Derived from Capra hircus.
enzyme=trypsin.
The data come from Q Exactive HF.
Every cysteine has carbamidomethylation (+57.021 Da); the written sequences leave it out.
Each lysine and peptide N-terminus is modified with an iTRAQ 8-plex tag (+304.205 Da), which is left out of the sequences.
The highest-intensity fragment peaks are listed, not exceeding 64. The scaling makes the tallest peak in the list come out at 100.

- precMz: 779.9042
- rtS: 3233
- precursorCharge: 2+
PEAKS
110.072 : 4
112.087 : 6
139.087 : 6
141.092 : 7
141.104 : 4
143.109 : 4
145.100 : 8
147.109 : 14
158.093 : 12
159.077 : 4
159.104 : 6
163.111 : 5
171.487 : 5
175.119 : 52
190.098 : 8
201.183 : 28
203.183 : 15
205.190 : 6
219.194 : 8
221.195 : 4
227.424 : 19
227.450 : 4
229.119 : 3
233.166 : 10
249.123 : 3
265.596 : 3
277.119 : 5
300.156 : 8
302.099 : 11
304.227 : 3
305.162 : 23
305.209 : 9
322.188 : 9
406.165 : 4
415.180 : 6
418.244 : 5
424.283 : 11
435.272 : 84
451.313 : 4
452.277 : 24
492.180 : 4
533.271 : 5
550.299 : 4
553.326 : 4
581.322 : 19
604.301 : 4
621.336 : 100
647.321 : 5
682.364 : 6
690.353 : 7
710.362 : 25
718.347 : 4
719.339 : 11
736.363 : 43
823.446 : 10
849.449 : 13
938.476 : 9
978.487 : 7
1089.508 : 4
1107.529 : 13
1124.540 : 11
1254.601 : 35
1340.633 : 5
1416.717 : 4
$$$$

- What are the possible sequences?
  FEELN(+0.98)ADLFR [99%]

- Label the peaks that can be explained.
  {"112.087": "imm. R-17", "158.093": "y1-17", "175.119": "y1", "229.119": "int LN(+0.98)", "300.156": "int LN(+0.98)A", "302.099": "int N(+0.98)AD", "305.162": "y2-17", "305.209": "intact tag", "322.188": "y2", "415.180": "int LN(+0.98)AD", "418.244": "y3-17", "424.283": "a1", "435.272": "y3", "452.277": "b1", "533.271": "y4-17", "550.299": "y4", "553.326": "a2", "581.322": "b2", "604.301": "y5-17", "621.336": "y5", "682.364": "a3", "710.362": "b3", "718.347": "y6-18", "719.339": "y6-17", "736.363": "y6", "823.446": "b4", "849.449": "y7", "938.476": "b5", "978.487": "y8", "1089.508": "y9-18", "1107.529": "y9", "1124.540": "b7"}

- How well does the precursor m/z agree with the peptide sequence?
  The theoretical m/z is 779.9064, which gives an error of -2.8 ppm.